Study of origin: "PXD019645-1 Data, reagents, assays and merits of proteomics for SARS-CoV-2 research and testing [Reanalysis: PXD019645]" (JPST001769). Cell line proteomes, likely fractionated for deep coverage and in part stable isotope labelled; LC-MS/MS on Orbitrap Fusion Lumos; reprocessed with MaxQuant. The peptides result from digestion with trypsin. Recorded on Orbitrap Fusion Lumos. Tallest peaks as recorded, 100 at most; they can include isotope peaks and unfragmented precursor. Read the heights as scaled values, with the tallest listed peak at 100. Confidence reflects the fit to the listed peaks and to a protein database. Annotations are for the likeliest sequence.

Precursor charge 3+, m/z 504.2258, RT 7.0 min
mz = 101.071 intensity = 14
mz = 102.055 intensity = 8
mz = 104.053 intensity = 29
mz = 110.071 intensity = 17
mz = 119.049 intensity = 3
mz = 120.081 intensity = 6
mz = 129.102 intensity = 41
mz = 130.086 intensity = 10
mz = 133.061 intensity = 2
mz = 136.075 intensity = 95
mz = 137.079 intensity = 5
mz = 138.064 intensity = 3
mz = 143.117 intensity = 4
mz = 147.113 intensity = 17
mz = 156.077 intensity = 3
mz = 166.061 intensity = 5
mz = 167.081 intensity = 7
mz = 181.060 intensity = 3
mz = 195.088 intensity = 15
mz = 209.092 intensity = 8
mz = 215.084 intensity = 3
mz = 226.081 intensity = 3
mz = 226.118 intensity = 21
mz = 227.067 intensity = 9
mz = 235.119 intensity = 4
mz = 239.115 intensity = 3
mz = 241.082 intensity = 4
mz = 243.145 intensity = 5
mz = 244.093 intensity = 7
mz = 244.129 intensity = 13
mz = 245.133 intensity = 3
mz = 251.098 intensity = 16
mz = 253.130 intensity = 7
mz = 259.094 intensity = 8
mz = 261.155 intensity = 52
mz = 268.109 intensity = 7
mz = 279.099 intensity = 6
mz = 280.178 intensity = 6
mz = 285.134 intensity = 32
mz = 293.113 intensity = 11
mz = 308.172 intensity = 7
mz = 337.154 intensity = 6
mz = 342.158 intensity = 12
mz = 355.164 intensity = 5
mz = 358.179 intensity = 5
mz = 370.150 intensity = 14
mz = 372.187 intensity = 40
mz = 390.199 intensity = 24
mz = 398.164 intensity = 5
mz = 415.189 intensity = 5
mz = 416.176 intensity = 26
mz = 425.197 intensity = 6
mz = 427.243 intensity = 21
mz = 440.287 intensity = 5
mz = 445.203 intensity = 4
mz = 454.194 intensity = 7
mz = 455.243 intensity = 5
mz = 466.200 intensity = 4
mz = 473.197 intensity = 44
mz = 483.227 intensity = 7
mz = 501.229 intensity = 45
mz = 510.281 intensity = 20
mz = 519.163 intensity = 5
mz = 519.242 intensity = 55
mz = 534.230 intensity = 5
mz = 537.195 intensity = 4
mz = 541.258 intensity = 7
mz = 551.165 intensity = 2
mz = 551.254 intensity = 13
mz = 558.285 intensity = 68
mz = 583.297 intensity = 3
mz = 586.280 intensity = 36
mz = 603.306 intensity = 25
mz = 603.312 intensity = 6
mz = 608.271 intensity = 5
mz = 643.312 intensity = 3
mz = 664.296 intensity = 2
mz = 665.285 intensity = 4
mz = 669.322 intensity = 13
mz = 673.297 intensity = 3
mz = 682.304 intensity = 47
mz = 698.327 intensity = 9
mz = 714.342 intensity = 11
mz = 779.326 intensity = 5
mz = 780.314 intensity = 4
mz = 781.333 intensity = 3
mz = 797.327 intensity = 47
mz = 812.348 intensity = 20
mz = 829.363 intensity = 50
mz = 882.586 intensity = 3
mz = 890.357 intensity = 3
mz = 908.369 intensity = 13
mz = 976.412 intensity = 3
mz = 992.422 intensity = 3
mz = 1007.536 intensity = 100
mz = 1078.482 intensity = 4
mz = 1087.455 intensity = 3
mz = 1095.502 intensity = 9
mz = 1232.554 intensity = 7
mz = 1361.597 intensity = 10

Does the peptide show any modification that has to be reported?
No, none.

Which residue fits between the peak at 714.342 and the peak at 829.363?
A gap of 115.021 fits aspartate (D), residue mass 115.027.

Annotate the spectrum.
| m/z | ion |
|---|---|
| 147.113 | y1 |
| 261.155 | y2 |
| 390.199 | y3 |
| 519.242 | y4 |
| 682.304 | y5 |
| 797.327 | y6 |
| 1095.502 | y9 |
| 1232.554 | y10 |
| 416.176 | b3 |
| 473.197 | b4 |
| 586.280 | b5 |
| 714.342 | b6 |
| 829.363 | b7 |
| 415.189 | b7²⁺ |
| 992.422 | b8 |
| 129.102 | y1-H2O |
| 130.086 | y1-NH3 |
| 243.145 | y2-H2O |
| 244.129 | y2-NH3 |
| 372.187 | y3-H2O |
| 501.229 | y4-H2O |
| 664.296 | y5-H2O |
| 665.285 | y5-NH3 |
| 779.326 | y6-H2O |
| 780.314 | y6-NH3 |
| 908.369 | y7-NH3 |
| 454.194 | y7-H2O²⁺ |
| 1078.482 | y9-NH3 |
| 608.271 | y10-NH3²⁺ |
| 1361.597 | y11-H2O |
| 398.164 | b3-H2O |
| 812.348 | b7-NH3 |
| 445.203 | a4 |
| 558.285 | a5 |
| 195.088 | int. HG |
| 241.082 | int. EE-H2O |
| 244.093 | int. QD |
| 259.094 | int. EE |
| 279.099 | int. DY |
| 285.134 | int. FH |
| 293.113 | int. YE |
| 308.172 | int. HGI |
| 342.158 | int. FHG |
| 455.243 | int. FHGI |
| 101.071 | imm. Q |
| 102.055 | imm. E |
| 104.053 | imm. M |
| 110.071 | imm. H |
| 120.081 | imm. F |
| 136.075 | imm. Y |
| 137.079 | imm. Y 13C |
| 245.133 | y2-NH3 13C |

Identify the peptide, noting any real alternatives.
{"MFHGIQDYEENK": "99%"}

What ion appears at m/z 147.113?
m/z 147.113 represents y1, namely the last residue (K), charge 1+.

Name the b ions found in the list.
b3, b4, b5, b6, b7 and b8.